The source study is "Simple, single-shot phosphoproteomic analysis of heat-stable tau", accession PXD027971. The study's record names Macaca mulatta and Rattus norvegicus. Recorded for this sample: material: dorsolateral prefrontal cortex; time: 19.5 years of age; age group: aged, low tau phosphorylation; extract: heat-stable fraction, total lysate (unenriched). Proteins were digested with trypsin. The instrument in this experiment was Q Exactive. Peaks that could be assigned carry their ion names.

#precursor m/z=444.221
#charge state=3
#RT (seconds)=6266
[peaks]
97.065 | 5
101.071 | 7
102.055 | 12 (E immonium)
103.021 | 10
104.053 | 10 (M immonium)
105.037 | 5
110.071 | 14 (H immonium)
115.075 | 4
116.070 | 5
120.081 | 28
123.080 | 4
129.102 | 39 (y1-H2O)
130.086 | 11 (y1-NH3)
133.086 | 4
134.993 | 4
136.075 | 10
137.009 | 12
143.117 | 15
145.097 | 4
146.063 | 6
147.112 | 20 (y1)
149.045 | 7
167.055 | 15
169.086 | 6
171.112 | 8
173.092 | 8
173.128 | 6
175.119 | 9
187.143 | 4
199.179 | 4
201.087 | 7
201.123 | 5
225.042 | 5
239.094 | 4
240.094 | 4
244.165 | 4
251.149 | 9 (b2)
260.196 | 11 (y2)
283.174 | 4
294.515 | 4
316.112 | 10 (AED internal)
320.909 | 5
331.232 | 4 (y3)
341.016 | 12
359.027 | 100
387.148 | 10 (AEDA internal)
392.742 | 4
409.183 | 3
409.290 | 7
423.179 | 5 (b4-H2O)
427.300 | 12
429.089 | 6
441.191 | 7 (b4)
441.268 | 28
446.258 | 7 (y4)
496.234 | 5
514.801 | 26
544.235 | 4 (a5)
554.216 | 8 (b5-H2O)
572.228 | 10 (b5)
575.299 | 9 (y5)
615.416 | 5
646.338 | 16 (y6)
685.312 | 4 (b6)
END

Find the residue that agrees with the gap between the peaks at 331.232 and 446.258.
The separation is 115.026, consistent with aspartate (D) at residue mass 115.027.

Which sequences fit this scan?
LHCSMLAEDAIK - 99%